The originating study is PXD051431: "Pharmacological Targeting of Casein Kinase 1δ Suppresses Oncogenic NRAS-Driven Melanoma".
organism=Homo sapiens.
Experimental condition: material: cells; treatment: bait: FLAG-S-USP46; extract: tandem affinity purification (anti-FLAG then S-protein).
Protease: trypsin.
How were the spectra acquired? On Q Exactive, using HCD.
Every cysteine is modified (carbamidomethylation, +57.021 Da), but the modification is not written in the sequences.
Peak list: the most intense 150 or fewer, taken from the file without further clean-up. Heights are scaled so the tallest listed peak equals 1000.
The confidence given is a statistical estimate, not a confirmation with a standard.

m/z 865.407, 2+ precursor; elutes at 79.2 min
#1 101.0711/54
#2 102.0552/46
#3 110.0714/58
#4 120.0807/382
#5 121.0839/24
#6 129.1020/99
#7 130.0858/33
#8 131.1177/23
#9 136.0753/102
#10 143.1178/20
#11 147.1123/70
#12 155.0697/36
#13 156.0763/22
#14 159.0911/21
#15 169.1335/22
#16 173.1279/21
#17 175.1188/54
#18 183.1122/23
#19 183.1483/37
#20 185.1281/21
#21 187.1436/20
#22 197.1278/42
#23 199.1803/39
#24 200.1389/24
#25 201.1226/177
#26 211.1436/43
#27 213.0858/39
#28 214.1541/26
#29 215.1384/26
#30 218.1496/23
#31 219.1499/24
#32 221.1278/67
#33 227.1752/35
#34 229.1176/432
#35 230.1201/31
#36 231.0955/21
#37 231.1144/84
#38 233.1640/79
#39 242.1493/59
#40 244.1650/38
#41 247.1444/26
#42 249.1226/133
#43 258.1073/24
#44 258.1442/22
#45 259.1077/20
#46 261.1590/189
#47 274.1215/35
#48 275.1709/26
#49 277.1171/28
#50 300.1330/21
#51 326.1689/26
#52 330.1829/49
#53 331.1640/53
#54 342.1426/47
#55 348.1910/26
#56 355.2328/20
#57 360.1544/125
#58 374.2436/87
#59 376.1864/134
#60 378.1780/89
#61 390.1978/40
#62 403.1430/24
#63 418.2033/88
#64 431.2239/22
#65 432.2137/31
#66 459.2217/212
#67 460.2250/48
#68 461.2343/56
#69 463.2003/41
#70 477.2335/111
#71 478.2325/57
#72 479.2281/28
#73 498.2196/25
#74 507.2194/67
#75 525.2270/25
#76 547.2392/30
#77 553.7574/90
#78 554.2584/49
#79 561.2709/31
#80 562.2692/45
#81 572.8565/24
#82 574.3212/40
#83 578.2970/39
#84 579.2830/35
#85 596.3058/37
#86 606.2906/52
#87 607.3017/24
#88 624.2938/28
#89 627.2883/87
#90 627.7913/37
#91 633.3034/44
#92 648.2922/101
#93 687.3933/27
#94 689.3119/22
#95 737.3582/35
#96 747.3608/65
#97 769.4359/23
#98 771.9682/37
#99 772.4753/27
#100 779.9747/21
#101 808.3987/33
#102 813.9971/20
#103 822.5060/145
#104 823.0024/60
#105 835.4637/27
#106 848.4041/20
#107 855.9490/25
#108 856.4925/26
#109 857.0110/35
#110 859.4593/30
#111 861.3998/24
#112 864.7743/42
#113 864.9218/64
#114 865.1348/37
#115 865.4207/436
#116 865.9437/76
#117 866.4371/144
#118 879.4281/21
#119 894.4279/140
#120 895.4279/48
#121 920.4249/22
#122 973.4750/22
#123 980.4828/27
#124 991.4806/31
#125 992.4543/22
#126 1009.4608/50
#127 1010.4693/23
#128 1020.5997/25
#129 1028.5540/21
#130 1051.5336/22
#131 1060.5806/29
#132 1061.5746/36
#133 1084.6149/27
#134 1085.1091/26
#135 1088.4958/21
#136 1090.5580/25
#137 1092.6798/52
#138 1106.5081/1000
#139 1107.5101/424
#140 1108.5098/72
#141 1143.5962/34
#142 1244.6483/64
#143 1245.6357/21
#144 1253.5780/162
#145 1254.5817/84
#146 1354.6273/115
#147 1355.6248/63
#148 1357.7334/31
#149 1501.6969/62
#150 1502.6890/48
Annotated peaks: {"102.0552": "imm(E)", "120.0807": "imm(F)", "121.0839": "imm(F) M+1", "201.1226": "a2", "213.0858": "int PD", "219.1499": "int FV-CO", "221.1278": "int FT-CO", "229.1176": "b2", "230.1201": "b2 M+1", "231.0955": "int TE", "231.1144": "int FT-H2O", "247.1444": "int FV", "249.1226": "int FT", "258.1073": "int EGA", "259.1077": "int EF-H2O", "277.1171": "int EF", "348.1910": "a3", "360.1544": "int FPD", "376.1864": "b3", "418.2033": "y4", "459.2217": "b4-H2O", "460.2250": "b4-H2O M+1", "477.2335": "b4", "478.2325": "b4 M+1", "507.2194": "int FPDF", "553.7574": "y10++", "554.2584": "y10++ M+1", "606.2906": "b5-H2O", "627.2883": "y11++", "627.7913": "y11++ M+1", "648.2922": "y6", "689.3119": "int PDFVTE", "747.3608": "y7", "894.4279": "y8", "895.4279": "y8 M+1", "1009.4608": "y9", "1010.4693": "y9 M+1", "1088.4958": "y10-H2O", "1106.5081": "y10", "1107.5101": "y10 M+1", "1108.5098": "y10 M+2", "1253.5780": "y11", "1254.5817": "y11 M+1", "1354.6273": "y12", "1355.6248": "y12 M+1", "1501.6969": "y13", "1502.6890": "y13 M+1"}
Proposed sequence: VEFTFPDFVTEGARD (99%)
Modifications: none
Calculated monoisotopic mass: 1728.7995 Da
Matched intensity: 54%
Bonds covered: 9 of 14
Protein: Aurora kinase A (AURKA, O14965)
Species: Homo sapiens
Specificity: one end was not made by the enzyme
Order taken from the database: V1-E2, T10-E11, G12-D15